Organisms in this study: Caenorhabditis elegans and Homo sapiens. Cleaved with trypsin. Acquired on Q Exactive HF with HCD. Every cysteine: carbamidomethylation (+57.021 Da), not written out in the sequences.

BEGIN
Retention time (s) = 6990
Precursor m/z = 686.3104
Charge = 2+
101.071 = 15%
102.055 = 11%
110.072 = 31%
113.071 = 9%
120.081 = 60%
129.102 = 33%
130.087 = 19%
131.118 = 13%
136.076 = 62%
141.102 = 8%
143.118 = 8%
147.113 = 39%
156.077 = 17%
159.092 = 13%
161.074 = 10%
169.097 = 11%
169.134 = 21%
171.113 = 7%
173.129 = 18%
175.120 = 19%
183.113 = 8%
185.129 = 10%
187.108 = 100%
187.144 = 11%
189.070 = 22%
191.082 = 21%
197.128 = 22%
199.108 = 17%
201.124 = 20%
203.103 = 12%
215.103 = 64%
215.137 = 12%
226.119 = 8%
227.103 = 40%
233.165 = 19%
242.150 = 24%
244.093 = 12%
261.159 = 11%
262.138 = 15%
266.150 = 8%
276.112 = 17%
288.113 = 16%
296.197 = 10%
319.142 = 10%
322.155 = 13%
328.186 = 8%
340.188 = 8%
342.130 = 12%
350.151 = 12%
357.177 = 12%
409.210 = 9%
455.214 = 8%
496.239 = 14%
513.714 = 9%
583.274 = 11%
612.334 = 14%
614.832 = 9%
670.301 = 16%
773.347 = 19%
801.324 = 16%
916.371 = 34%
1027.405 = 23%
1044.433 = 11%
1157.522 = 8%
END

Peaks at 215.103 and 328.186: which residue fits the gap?
The difference is 113.083, which corresponds to leucine or isoleucine (L/I), residue mass 113.084.

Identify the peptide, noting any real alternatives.
DVLQDMSSSFDK
Confidence: 99%

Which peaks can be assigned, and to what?
101.071 = imm Q, 120.081 = imm F, 129.102 = y1-H2O, 130.087 = y1-NH3, 147.113 = y1, 187.108 = a2, 215.103 = b2, 262.138 = y2, 328.186 = b3, 357.177 = LQD internal, 409.210 = y3, 496.239 = y4, 513.714 = y9-H2O^2+, 583.274 = y5, 670.301 = y6, 916.371 = y8, 1027.405 = y9-NH3, 1044.433 = y9, 1157.522 = y10

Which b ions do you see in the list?
b2 and b3.